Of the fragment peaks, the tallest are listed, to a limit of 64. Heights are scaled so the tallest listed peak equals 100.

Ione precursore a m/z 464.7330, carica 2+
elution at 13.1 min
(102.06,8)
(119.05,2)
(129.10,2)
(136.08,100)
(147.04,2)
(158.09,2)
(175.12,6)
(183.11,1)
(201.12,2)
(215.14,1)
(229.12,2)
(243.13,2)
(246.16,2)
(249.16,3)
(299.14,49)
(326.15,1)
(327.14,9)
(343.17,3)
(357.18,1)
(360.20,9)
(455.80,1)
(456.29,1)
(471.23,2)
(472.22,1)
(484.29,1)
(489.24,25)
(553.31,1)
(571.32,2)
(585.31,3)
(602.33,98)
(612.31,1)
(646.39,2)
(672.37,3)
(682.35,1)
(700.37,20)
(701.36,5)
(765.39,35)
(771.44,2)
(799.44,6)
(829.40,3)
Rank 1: YYLENAR
How sure: confident
Mods: none
Calculated monoisotopic mass: 927.4450 Da
Precursor mass error: +6.9 ppm
Explained intensity: 84%
Cleavages seen: 6 of 6
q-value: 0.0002
Species: Acididesulfobacillus acetoxydans
Order taken from the database: none
Fragment matches:
136.08  Y immonium
602.33  y5
299.14  a2
765.39  y6
489.24  y4
360.20  y3
327.14  b2
102.06  E immonium
175.12  y1
343.17  y3-NH3
585.31  y5-NH3
471.23  y4-H2O
246.16  y2
243.13  int LE
158.09  y1-NH3
215.14  int LE-CO
357.18  int LEN

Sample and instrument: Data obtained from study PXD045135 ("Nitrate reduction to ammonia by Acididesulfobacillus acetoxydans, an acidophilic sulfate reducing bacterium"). Origin (species): Acididesulfobacillus acetoxydans. Sample conditions: strain: DSM 29876; material: cells; medium: anoxic basal medium with glycerol and yeast extract; time: mid-exponential phase; treatment: nitrate as electron acceptor (20 mM nitrate). Cleaved with trypsin. Instrument: Orbitrap Exploris 480 (fragmentation by HCD).